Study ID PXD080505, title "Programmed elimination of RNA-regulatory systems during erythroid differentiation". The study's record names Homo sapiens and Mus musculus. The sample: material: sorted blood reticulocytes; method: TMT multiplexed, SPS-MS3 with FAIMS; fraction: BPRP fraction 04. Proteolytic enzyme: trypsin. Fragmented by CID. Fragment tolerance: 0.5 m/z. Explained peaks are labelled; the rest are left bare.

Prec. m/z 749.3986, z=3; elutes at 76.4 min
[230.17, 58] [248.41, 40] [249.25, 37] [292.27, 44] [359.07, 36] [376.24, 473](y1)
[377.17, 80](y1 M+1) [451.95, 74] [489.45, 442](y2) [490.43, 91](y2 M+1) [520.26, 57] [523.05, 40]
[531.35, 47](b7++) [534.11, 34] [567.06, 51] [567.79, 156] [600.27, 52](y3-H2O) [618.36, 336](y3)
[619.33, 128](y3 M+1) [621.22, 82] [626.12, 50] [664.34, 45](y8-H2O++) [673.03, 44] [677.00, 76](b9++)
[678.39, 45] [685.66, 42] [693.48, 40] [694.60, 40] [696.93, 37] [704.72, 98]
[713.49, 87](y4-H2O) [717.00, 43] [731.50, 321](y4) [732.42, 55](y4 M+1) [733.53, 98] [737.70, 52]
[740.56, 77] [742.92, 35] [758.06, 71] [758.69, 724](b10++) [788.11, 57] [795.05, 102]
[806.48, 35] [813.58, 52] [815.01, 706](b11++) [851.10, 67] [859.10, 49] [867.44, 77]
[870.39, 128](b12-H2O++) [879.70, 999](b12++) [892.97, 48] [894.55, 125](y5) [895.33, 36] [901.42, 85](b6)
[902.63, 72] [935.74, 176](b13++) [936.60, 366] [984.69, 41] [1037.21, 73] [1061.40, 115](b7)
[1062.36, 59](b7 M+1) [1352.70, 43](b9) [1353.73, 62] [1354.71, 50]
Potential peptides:
  [+229.1629]-LEDNSLC[+57.0215]YQYLEIK[+229.1629] | 99%
Modifications: a TMT 6/10/11-plex tag on the N-terminus, carbamidomethylation on C7 and a TMT 6/10/11-plex tag on K14; Calculated mass: 2245.1706 Da; Error: +1.5 ppm; Intensity explained: 67%; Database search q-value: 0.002; Organism: Mus musculus